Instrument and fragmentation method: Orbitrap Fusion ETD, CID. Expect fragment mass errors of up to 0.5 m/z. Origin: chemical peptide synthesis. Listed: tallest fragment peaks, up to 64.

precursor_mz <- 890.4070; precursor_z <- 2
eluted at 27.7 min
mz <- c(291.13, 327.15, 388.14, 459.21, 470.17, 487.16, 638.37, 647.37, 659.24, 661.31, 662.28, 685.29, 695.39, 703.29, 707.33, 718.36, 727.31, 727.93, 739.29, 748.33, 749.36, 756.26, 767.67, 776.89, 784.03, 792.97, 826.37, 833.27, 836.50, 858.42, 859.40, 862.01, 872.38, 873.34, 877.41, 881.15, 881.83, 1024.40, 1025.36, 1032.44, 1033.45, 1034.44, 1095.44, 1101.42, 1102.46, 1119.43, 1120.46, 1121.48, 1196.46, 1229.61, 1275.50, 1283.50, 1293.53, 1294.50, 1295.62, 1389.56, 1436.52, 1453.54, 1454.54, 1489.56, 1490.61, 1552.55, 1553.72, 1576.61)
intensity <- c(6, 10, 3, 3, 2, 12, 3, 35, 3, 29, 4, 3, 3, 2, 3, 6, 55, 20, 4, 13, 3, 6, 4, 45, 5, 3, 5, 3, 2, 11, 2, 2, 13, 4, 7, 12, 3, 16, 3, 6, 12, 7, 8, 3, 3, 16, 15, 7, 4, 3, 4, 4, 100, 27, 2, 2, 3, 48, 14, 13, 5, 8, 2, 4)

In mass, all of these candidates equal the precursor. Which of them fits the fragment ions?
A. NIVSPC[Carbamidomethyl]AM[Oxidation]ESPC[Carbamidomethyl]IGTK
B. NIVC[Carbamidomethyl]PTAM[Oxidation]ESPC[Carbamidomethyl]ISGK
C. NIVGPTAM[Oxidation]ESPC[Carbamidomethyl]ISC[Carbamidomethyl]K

Pick B, NIVC[Carbamidomethyl]PTAM[Oxidation]ESPC[Carbamidomethyl]ISGK. How many b and y ions does each candidate match? 6 for A, 22 for B and 6 for C.

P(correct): 99%
Identified fragments:
y3	291.13
y6	661.31
y7	748.33
y8	877.41
y9	1024.40
y10	1095.44
y11	1196.46
y12	1293.53
y12²⁺	647.37
y13	1453.54
y13²⁺	727.31
y14	1552.55
y14²⁺	776.89
y15²⁺	833.27
b3	327.15
b4	487.16
b6	685.29
b7	756.26
b9	1032.44
b10	1119.43
b13	1489.56
b14	1576.61
y12-H2O	1275.50
y13-NH3	1436.52
b4-NH3	470.17
b7-NH3	739.29
b10-H2O	1101.42
b10-NH3	1102.46
a4	459.21
prec-H2O²⁺	881.15
y6+i	662.28
y7+i	749.36
y9+i	1025.36
y12+i	1294.50
y13+i	1454.54
b13+i	1490.61
y14+i	1553.72